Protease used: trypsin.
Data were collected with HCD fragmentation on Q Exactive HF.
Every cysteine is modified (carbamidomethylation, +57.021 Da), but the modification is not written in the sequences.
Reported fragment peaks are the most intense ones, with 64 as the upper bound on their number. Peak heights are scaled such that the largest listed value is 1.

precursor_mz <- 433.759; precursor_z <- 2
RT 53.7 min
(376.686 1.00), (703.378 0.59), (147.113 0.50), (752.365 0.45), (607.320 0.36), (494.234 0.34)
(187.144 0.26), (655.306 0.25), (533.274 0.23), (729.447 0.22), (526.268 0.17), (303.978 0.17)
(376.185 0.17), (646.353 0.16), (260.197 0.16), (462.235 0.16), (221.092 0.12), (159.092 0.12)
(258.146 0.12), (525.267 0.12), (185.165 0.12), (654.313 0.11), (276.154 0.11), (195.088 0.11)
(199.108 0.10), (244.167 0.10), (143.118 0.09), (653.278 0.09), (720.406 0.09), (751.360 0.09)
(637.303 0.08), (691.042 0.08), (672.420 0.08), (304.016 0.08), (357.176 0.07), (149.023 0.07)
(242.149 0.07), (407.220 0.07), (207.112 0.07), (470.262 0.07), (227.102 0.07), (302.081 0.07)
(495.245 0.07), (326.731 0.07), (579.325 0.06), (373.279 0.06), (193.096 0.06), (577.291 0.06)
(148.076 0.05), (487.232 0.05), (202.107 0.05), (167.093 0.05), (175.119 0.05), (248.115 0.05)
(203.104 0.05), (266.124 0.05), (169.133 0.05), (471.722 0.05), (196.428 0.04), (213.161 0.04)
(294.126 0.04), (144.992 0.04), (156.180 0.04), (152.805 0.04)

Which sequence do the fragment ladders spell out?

Precursor at m/z 433.759 and 2+, hence neutral mass 865.503 Da.

From a start of water plus a proton (19.018), the y ions read from the C-terminal end:
y1 147.113: +128.095 = K
y2 260.197: +113.084 = L/I
y3 373.279: +113.082 = L/I
y? 672.420: +299.141 = a gap, left open
y? 729.447: +57.027 = G
MH+ exceeds the last y ion by 137.06, corresponding to H

b series read N-terminus first; origin at a proton (1.007):
b2 195.088: +194.081 = perhaps G + H (order unknown)
b3 266.124: +71.036 = A
b5 494.234: +228.110 = perhaps D + L/I, or E + V, or M + P (order unknown)
b6 607.320: +113.086 = L/I
b7 720.406: +113.086 = L/I
What remains between the final b ion and the whole peptide (MH+, less water)? 128.09 = K

So far the sequence reads HGA{228.110}LLK, with masses in place of the unread parts. Any L could be I.

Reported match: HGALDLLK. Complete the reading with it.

228.110: LD, 228.111 by calculation
Its calculated mass is 865.502 Da, and the precursor gives 865.503.

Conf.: firm, 98%
Fragment matches:
y1 147.113
a2 167.093
b2 195.088
internal GAL 242.149
b3-H2O 248.115
y2 260.197
b3 266.124
internal GALD 357.176
y3 373.279
b5 494.234
a6 579.325
b6 607.320
y6 672.420
b7 720.406
y7 729.447